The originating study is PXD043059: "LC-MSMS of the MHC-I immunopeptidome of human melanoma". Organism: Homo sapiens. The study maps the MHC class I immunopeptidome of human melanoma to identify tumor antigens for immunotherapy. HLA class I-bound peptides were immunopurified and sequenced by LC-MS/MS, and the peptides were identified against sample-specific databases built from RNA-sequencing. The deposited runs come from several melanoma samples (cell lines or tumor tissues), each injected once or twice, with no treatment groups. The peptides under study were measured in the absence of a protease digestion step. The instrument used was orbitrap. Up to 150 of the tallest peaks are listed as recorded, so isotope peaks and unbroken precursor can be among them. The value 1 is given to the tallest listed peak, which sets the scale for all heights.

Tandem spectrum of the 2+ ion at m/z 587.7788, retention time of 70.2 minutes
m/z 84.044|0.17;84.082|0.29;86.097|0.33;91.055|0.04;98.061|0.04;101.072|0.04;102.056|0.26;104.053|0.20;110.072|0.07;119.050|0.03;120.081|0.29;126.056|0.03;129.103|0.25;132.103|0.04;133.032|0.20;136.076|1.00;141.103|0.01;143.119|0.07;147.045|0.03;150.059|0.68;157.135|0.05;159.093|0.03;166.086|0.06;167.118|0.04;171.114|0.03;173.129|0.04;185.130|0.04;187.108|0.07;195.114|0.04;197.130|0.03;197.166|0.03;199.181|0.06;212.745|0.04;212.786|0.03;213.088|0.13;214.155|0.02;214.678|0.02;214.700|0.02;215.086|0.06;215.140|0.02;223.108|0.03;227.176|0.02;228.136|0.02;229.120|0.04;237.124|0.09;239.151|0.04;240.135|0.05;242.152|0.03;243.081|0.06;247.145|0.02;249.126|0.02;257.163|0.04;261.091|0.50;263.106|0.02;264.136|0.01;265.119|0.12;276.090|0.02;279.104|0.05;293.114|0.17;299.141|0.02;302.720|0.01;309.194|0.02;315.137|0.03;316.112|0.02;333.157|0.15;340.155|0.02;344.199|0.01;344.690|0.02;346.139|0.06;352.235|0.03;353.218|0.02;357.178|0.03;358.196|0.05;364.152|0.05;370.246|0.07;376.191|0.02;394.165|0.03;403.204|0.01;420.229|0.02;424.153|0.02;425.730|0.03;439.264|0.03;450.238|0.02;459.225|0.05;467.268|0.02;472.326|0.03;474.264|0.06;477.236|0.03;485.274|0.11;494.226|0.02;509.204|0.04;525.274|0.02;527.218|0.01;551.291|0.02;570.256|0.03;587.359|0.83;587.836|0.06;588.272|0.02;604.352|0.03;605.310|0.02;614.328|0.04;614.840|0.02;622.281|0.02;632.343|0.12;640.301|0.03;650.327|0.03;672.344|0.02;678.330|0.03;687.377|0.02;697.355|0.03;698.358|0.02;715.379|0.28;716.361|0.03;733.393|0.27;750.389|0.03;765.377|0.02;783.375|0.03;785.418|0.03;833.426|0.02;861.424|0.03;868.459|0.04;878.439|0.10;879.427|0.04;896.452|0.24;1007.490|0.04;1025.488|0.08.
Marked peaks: y1 +M at 150.06, y2 +E at 279.10, b2 +KQ at 257.16, b3 +L at 370.25, b4 +D at 485.27, b5 +F at 632.34, b6 +T at 733.39, b7 +Y at 896.45, b8 +E at 1025.49, y2-H2O at 261.09, y3-H2O at 424.15, b2-H2O at 239.15, b2-NH3 at 240.14, b3-H2O at 352.24, b3-NH3 at 353.22, b4-H2O at 467.27, b5-H2O at 614.33, b6-H2O at 715.38, b6-NH3 at 716.36, b6-H2O(2+) at 358.20, b7-H2O at 878.44, b7-NH3 at 879.43, b8-H2O at 1007.49, a5 at 604.35, a7 at 868.46, internal-QL-CO at 214.16, internal-LD at 229.12, internal-TY-CO at 237.12, internal-QL at 242.15, internal-FT at 249.13, internal-DF at 263.11, internal-TY at 265.12, internal-YE at 293.11, internal-DFT-H2O at 346.14, internal-QLD at 357.18, internal-DFT at 364.15, internal-LDF at 376.19, internal-TYE at 394.17, internal-LDFT at 477.24, internal-DFTY at 527.22, immonium E-H2O at 84.04, immonium K-NH3 at 84.08, immonium L/I at 86.10, immonium Q at 101.07, immonium E at 102.06, immonium M at 104.05, immonium F at 120.08, immonium Y at 136.08
Putative peptide: KQLDFTYEM [99%]
Chemical formula: C53H79N11O17S; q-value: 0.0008; Species: Homo sapiens; Precursor neutral mass: 1173.543 Da; Order not fixed by the main ion series: K1-Q2